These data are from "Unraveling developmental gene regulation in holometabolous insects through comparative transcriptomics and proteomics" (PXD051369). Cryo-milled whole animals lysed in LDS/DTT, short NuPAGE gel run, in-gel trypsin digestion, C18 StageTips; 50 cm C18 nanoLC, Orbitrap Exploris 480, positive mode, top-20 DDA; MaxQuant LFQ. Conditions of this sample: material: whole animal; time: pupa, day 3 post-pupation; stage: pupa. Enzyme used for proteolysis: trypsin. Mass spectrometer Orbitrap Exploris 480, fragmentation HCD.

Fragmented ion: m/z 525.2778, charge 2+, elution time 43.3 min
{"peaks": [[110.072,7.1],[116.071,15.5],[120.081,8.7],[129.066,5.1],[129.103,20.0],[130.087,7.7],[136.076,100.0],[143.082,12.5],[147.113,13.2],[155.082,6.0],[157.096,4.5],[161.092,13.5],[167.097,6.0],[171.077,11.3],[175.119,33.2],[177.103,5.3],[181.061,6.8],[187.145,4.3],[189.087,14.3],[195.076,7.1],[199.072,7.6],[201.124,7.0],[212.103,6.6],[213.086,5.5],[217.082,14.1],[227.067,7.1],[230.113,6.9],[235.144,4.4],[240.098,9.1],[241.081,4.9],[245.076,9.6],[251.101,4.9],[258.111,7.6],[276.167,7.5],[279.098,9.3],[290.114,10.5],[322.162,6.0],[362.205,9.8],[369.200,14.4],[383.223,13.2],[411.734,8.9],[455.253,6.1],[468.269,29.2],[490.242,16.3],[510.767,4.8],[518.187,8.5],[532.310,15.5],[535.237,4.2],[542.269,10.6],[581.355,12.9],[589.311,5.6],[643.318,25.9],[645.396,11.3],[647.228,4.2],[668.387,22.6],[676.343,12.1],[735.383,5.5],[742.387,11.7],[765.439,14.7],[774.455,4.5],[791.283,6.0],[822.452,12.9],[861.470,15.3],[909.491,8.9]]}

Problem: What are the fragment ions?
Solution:
129.103 y_1-H2O
532.310 y_6
861.470 y_9
189.087 b_2
161.092 a_2
147.113 y_1
171.077 b_2-H2O
645.396 y_7
362.205 y_4
130.087 y_1-NH3
258.111 b_3-H2O
201.124 y_2-NH3

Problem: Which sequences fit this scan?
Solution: STSELGIGSAK (0.99)

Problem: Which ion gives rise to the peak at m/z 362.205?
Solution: Ion: y_4. m/z: 362.205. Corresponds to the last 4 residues (GSAK), charge 1+.

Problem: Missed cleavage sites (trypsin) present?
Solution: None were missed.

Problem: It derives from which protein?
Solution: SCP domain-containing protein (778478, A0A8R2GC33), residues 128 to 138.